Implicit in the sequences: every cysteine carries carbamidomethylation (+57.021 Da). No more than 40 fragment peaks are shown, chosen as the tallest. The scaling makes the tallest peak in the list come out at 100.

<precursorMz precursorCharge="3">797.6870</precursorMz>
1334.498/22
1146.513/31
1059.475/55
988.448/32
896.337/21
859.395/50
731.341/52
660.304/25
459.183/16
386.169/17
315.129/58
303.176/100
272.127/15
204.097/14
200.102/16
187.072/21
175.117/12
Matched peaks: y1 at 175.117; y2 at 303.176; y5 at 660.304; y6 at 731.341; y7 at 859.395; y8 at 988.448; y9 at 1059.475; y10 at 1146.513; b2 at 187.072; b3 at 315.129; b4 at 386.169; int AQ at 200.102
Candidate peptides:
* DAQASSVGDTNAQSAEQAQNDQR: confident
Modified residues: none
Elemental formula: C91H147N33O43
Matched intensity: 84%
Cleavages seen: 11 of 22
Residues whose order the peaks leave open: D1-A2, S5-Q13, Q19-D21

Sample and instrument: The origin of the sample is Phaeocystis antarctica. Enzyme used for proteolysis: trypsin. Spectrometer: Q Exactive.